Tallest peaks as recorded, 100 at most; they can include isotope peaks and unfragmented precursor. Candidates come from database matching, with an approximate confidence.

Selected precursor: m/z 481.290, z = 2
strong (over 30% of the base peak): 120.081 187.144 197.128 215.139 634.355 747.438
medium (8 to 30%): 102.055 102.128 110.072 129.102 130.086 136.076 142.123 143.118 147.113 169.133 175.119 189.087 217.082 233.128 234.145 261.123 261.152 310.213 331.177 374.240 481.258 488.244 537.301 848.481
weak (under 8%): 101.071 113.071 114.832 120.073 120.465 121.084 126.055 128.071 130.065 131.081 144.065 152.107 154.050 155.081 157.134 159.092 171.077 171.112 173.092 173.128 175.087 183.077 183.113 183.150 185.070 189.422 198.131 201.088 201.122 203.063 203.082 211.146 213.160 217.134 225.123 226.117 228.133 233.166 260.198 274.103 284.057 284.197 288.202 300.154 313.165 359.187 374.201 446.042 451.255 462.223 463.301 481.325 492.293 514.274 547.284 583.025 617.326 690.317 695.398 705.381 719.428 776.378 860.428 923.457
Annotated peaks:
  129.10 y1-18
  130.09 y1-17
  136.08 imm. Y
  147.11 y1
  183.15 int. LP-28
  187.14 a2
  197.13 b2-18
  198.13 b2-18 M+1
  211.15 int. LP
  215.14 b2
  228.13 int. LN
  233.13 int. PY-28
  261.12 int. PY
  261.15 y2
  310.21 b3-18
  374.24 y3
  537.30 y4
  617.33 y5-17
  634.36 y5
  747.44 y6
  848.48 y7
ID: LTLPYLNK - 0.99
Mods: none | Formula: C46H76N10O12 | Intensity explained: 49% | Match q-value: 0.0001 | Species: Danio rerio | Measured neutral mass: 960.565 Da | Order taken from the database: none

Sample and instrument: Organism: Danio rerio. The sample: material: larval heads. The digesting enzyme was trypsin. Instrument | Q Exactive. Processing: isotope clusters collapsed and converted to charge 1; other peaks left as measured.